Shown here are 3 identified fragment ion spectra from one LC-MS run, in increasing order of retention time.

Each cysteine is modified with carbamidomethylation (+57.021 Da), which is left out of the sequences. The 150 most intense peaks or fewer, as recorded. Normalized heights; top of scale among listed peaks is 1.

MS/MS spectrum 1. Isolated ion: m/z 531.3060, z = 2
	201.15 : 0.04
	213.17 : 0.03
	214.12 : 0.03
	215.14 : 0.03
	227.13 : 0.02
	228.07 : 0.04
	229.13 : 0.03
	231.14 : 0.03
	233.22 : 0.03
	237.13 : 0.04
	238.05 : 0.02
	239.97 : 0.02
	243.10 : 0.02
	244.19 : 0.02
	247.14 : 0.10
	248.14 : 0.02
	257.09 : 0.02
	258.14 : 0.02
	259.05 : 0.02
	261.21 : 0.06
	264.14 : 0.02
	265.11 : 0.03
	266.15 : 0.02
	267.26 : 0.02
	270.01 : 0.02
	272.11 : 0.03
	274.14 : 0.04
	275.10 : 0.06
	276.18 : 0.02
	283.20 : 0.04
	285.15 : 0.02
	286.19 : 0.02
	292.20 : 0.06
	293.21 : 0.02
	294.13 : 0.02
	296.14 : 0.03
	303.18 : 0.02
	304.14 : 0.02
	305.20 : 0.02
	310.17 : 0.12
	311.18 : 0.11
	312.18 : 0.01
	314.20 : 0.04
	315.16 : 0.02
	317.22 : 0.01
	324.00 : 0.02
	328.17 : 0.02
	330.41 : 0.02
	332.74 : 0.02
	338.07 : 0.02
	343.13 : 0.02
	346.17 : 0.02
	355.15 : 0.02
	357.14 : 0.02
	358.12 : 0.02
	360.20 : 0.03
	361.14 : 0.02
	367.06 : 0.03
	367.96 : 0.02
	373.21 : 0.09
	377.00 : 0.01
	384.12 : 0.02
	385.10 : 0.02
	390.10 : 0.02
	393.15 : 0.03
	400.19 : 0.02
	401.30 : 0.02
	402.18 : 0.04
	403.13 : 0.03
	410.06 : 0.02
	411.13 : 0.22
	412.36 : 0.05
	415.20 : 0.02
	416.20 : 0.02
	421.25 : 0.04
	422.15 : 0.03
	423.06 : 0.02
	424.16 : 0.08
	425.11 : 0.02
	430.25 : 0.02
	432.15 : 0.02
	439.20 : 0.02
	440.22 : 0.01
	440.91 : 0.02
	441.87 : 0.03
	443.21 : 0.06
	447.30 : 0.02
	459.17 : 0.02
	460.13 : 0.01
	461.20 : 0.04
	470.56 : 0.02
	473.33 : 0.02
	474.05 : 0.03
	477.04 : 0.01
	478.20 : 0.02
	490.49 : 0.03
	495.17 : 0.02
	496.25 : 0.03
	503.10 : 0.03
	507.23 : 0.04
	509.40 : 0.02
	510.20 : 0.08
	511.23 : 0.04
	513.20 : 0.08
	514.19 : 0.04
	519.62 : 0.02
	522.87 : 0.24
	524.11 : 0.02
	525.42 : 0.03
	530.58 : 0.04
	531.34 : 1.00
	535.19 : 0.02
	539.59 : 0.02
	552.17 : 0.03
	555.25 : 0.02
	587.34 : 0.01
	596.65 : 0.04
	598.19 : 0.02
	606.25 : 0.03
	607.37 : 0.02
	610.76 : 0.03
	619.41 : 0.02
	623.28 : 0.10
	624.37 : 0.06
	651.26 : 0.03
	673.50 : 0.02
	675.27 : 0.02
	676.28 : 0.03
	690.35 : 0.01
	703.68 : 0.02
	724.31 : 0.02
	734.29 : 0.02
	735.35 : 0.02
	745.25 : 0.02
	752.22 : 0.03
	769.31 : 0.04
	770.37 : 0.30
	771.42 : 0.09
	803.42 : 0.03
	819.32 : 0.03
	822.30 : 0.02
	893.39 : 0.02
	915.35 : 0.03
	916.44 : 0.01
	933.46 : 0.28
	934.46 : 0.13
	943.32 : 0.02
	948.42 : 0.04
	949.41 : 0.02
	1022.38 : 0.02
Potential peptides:
* KYFLVTYK (confidence 0.99)
Intensity explained: 27%
Annotation: y6 (770.37), y7 (933.46), y3 or a3 (411.13), y7 iso1 (934.46), y2 (310.17), y5 (623.28), y6 iso1 (771.42), y4 (510.20), b2-NH3 (275.10), b2-H2O (274.14), y4 iso1 (511.23), b3-H2O (421.25), b5 (651.26), y5-NH3 (606.25), b7 (915.35), b4 (552.17), y3-H2O (393.15), a2 (264.14), b3 (439.20), b4-NH3 (535.19), b6-NH3 (735.35)

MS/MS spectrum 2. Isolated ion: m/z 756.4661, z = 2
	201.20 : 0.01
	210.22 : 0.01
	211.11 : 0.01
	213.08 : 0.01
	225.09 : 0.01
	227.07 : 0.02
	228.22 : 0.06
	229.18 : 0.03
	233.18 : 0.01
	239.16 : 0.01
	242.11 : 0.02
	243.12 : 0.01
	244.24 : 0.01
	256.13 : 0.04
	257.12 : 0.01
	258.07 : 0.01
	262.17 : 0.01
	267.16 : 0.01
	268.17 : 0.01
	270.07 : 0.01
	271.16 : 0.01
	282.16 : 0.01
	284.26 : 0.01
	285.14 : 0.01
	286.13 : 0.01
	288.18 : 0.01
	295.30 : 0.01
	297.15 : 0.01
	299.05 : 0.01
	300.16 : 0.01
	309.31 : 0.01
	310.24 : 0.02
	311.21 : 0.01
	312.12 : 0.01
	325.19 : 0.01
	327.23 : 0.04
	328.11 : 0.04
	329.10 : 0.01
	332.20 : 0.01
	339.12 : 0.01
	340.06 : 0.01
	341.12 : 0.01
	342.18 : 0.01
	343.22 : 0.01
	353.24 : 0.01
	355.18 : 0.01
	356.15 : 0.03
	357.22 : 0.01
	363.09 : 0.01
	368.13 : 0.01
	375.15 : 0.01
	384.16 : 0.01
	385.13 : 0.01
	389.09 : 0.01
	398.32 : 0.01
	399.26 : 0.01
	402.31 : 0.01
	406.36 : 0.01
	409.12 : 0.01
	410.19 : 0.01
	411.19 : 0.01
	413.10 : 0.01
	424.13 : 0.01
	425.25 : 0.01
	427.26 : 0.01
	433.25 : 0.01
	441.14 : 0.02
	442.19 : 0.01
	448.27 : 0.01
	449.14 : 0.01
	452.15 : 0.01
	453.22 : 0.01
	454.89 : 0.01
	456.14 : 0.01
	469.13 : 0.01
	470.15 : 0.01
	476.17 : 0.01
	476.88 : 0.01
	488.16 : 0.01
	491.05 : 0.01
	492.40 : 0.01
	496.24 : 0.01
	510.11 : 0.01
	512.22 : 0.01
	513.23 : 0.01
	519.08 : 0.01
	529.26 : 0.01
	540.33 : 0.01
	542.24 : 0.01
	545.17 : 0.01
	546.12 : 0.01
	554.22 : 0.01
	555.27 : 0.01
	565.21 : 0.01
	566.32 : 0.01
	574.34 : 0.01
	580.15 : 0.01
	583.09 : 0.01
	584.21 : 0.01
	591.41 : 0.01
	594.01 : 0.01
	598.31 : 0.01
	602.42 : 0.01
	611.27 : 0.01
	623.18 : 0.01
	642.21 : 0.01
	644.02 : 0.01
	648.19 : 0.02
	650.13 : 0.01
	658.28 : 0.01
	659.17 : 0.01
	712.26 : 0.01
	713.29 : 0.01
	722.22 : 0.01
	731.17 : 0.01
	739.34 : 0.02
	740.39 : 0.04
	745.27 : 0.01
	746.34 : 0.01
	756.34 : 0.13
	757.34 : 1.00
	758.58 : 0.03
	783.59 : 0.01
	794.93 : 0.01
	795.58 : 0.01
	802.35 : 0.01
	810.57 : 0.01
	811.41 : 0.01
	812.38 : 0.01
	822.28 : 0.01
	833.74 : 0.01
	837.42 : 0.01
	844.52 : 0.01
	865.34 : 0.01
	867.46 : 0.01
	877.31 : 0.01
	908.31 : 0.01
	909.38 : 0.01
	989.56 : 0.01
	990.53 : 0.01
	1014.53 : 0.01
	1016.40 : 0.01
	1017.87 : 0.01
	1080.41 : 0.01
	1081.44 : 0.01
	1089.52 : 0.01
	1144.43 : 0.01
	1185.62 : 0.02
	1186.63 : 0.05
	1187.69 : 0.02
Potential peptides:
* VKVPVLMSIGLIDK (confidence 0.98)
Intensity explained: 8%
Annotation: b2 (228.22), b3 (327.23), y11 (1185.62), b3-NH3 (310.24), b3-H2O (309.31), y7 (745.27), b2-NH3 (211.11), y2 (262.17), y3 (375.15), y9 (989.56), b4-H2O (406.36), b4 (424.13), y4 (488.16), b2-H2O (210.22), y6 (658.28)

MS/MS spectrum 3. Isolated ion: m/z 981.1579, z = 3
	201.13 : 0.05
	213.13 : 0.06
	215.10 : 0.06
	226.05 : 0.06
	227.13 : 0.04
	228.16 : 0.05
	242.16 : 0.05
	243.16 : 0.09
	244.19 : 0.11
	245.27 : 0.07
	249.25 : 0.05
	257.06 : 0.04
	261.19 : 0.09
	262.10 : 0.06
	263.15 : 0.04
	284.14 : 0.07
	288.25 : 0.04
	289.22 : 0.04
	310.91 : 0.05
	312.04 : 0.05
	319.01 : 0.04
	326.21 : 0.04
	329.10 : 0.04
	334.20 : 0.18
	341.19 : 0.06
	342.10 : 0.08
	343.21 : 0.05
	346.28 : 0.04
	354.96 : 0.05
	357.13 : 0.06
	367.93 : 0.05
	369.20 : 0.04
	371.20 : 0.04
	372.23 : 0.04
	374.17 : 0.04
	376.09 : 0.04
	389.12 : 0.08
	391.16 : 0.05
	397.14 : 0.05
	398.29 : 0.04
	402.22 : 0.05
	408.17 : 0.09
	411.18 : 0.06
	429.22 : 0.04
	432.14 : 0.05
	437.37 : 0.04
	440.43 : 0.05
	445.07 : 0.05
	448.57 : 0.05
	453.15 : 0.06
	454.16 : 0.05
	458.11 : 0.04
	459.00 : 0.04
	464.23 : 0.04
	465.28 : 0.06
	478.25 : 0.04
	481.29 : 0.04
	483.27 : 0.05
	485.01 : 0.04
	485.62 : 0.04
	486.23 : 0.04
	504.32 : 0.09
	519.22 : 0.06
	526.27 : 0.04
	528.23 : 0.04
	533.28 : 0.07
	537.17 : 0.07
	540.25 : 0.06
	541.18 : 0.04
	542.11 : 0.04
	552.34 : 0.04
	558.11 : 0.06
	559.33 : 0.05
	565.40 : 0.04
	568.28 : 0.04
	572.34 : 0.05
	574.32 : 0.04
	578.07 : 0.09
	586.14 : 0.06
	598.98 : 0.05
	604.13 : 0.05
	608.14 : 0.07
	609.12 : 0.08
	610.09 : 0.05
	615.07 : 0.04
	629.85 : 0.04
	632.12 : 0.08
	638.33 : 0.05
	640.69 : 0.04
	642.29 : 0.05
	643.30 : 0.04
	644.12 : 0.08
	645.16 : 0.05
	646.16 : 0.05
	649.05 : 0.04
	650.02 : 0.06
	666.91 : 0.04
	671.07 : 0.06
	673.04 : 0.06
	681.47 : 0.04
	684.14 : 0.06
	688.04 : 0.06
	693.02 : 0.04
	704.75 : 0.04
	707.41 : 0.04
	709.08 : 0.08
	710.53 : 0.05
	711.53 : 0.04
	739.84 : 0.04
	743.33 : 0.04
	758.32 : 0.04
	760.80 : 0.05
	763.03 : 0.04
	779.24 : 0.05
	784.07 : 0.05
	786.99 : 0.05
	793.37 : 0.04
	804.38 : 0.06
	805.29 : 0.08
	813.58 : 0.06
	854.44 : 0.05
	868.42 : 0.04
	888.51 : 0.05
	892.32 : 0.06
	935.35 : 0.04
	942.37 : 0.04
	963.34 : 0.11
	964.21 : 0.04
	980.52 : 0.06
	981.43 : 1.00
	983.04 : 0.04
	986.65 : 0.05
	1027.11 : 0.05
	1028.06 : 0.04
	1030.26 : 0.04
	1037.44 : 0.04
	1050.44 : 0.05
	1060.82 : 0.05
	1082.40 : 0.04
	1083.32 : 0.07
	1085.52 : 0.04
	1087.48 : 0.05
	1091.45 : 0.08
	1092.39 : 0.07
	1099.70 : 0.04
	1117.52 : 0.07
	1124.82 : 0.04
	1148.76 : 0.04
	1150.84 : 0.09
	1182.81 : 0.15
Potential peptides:
* ADFMLMILRPTM[+15.9949]EELNQIELEFNK (confidence 0.98)
Intensity explained: 12%
Annotation: b3 (334.20), y19++ (1182.81), y3 (408.17), b5 (578.07), y2 (261.19), b6 (709.08), b9 (1091.45), y4 (537.17), y5 (650.02), y7 (892.32), y17++ (1060.82), y6 (779.24), b8 (935.35)

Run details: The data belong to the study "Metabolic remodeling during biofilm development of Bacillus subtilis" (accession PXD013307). Derived from Bacillus subtilis subsp. subtilis NCIB 3610 = ATCC 6051 = DSM 10. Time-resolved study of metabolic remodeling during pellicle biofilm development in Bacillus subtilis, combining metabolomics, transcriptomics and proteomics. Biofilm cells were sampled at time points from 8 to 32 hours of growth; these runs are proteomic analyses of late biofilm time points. Recorded for this sample: strain: NCIB 3610; material: pellicle biofilm cells; time: 32 h. Cleavage enzyme: trypsin. These are HCD spectra. The fragment scans are low resolution (about ±0.5 m/z).